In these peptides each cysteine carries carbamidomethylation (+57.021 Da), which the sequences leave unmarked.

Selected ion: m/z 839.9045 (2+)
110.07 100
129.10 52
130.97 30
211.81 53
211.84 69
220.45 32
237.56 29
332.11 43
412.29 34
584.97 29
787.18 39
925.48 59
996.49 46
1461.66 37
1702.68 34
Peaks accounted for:
110.07 imm H
332.11 b3
925.48 y9
996.49 y10
Matches:
- SEDLTHAGSTSAFLSR (tentative)

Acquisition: Biological source: Cupriavidus necator H16. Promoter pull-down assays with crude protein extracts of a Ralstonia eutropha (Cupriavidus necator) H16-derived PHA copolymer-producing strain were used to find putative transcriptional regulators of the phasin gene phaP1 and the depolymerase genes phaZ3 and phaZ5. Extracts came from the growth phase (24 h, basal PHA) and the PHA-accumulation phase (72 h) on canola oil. Experimental condition: strain: Re2058/pCB113 (derived from H16); material: promoter pull-down eluate from crude protein extract; medium: mineral salts medium with canola oil and urea; treatment: promoter DNA pull-down. Proteolytic enzyme: trypsin. Tandem mass spectra were obtained on Q Exactive HF. Fragment peaks have been charge-reduced to 1+ wherever their charge could be determined.